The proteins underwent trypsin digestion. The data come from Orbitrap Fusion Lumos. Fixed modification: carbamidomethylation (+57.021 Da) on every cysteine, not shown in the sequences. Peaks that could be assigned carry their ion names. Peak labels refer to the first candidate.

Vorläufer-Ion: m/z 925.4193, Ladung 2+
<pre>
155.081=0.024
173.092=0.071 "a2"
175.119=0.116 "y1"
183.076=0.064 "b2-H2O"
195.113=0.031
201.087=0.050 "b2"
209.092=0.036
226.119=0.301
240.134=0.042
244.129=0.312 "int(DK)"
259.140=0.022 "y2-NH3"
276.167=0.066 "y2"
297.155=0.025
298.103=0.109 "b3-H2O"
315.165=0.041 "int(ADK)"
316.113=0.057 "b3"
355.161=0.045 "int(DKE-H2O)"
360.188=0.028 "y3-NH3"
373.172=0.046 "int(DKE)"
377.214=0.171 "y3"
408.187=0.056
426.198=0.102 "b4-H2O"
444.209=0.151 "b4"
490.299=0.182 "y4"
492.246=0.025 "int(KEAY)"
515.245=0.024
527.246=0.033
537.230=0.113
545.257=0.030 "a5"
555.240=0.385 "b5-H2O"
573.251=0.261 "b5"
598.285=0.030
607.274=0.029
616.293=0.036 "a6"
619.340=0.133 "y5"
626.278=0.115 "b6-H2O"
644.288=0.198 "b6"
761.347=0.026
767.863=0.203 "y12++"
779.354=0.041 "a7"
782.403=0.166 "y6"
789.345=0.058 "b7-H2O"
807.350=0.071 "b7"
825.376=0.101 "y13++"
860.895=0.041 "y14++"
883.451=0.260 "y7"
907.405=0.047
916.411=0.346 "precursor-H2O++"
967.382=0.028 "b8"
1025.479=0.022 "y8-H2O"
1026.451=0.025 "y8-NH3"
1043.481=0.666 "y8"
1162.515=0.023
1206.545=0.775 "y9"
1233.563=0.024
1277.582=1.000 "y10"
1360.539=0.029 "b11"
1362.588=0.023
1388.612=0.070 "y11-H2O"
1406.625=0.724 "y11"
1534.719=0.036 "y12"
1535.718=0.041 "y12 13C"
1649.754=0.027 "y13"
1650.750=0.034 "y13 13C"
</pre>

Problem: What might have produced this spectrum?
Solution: EADKEAYCTYEITTR
Confidence in the match: 99%

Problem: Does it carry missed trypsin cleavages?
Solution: The chain stayed uncut after K4, which makes 1.

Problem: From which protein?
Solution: Galactose/N-acetyl-D-galactosamine lectin heavy subunit 1 (hgl1, P32022), residues 907 to 921 (shared; other genes: 2).